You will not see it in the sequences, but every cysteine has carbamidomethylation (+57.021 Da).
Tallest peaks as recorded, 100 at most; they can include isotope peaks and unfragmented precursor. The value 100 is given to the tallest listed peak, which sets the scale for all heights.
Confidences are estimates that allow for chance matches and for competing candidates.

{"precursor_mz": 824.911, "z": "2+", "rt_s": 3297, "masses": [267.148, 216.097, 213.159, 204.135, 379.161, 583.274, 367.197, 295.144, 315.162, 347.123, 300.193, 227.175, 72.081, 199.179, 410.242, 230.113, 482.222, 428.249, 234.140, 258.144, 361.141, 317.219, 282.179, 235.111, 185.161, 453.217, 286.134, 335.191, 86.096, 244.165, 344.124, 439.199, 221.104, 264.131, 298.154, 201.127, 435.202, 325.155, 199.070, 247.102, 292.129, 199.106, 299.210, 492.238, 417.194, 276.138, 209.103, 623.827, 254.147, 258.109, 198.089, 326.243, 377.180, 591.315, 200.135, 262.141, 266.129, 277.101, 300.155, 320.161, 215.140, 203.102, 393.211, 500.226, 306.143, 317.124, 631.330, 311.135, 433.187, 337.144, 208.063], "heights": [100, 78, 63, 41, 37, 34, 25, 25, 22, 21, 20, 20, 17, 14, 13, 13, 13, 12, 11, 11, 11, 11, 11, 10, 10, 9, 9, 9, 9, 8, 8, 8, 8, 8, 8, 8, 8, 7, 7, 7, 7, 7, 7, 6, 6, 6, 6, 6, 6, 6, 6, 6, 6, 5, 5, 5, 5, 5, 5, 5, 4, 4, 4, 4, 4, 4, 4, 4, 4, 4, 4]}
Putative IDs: {"LVSQYFQTVTDYGK": "99%"}
Modifications: none
Share of listed intensity explained: 35%
Cleavages seen: 8 of 13
Order not shown by the fragments: L1-V2, F6-V9, G13-K14
Fragment annotation:
- 213.159: b2
- 204.135: y2
- 379.161: int SQY
- 583.274: y5
- 367.197: y3
- 300.193: b3
- 72.081: imm. V
- 410.242: b4-H2O
- 482.222: y4
- 428.249: b4
- 282.179: b3-H2O
- 185.161: a2
- 86.096: imm. L/I
- 439.199: int QYF
- 377.180: int FQT
- 591.315: b5

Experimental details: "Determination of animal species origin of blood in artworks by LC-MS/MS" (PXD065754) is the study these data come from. Protease: trypsin. Spectra were acquired on timsTOF HT.